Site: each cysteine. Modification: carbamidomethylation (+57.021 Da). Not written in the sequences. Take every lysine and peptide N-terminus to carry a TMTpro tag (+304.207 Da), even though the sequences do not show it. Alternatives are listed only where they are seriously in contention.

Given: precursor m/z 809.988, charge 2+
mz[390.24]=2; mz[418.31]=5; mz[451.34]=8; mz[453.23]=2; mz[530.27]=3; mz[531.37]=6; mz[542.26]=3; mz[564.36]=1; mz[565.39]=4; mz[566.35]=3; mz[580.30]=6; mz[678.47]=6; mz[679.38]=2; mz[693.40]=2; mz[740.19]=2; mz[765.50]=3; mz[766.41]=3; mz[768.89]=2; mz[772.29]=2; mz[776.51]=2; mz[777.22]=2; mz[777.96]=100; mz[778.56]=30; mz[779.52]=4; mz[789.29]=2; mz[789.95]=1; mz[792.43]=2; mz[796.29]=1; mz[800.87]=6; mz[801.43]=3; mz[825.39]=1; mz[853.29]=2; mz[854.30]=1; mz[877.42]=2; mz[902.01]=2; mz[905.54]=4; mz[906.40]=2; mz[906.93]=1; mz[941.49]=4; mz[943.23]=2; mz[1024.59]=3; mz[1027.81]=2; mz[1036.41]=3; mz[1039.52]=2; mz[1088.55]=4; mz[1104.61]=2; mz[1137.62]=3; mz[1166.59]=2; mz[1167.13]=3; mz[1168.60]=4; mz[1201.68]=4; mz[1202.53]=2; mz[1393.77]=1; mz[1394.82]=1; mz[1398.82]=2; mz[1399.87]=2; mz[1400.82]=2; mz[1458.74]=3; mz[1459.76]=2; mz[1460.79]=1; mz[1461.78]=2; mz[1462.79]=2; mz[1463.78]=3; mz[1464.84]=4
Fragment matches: y1 +K = 451.34 | y2 +E = 580.30 | y3 +L = 693.40 | y5 +TM[Oxidation] = 941.49 | y6 +F = 1088.55 | y7 +L = 1201.68 | b1 +L = 418.31 | b2 +L = 531.37 | b3 +F = 678.47 | b4 +T = 779.52 | b7 +M[Oxidation]LE = 1168.60 | b3 13C = 679.38 | y7 13C = 1202.53
Putative peptide: LLFTM[Oxidation]LEK
ID confidence: very strong
Also possible: -
PTMs: oxidation on M5; Matched intensity: 19%; Organism: Homo sapiens; Neutral mass: 1617.961 Da

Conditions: The material is from Homo sapiens. Experimental condition: strain: Ramos; material: cells; extract: streptavidin enrichment of probe-labelled proteins (protein-directed ABPP); method: TMT multiplex, MS3, Orbitrap; multiplexed conditions: DMSO or competitors FWG-1A, FWG-1B, FWG-2A, FWG-2B (50 µM, 3 h) followed by alkyne probes FWG-3A, FWG-3B, FWG-4A, FWG-4B (10 µM, 1 h); fraction: 10. Digestion of the proteins employed trypsin. Fragmented by CID. Fragments were measured at unit resolution, so match them within 0.5 m/z.